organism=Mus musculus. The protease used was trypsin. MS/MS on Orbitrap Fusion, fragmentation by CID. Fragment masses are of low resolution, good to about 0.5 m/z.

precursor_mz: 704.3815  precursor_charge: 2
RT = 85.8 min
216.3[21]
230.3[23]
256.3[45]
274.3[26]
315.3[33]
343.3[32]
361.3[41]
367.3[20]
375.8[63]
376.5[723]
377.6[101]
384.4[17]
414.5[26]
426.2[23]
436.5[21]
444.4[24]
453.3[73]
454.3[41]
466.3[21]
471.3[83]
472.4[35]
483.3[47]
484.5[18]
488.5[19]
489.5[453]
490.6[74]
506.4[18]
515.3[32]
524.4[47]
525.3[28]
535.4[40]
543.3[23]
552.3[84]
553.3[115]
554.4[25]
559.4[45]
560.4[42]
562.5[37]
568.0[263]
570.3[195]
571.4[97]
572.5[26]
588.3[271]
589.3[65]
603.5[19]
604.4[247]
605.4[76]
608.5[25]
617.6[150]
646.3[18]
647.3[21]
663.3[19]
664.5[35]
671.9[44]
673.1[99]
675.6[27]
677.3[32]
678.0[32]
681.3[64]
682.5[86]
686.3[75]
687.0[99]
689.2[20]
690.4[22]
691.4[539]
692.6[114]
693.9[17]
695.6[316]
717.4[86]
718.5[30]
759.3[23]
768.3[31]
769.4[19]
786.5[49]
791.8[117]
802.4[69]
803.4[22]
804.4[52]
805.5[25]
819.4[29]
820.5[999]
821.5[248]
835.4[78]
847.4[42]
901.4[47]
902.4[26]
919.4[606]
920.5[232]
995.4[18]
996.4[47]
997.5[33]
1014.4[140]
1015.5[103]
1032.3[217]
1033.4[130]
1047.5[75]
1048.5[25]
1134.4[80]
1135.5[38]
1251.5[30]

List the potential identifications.
1. SSVSQVESDLK(tmt) (confidence 0.99)

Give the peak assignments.
b4 = 361.3, y1 = 376.5, y1+i = 377.6, b5-18 or y2-18 = 471.3, y2 = 489.5, y2+i = 490.6, y8^2 = 568.0, b6-18 = 570.3, b6 = 588.3, b6+i = 589.3, y3 = 604.4, y3+i = 605.4, y9^2 = 617.6, y4 = 691.4, y4+i = 692.6, prec-18^2 = 695.6, b7 = 717.4, b7+i = 718.5, y5-18 = 802.4, b8 = 804.4, b8+i = 805.5, y5 = 820.5, y5+i = 821.5, b9-18 = 901.4, b9 or y6 = 919.4

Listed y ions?
y1, y2, y3, y4, y5, y8 and y9.

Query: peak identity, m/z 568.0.
Peak at m/z 568.0, assigned y8^2: the last 8 residues (SQVESDLK), charge 2+.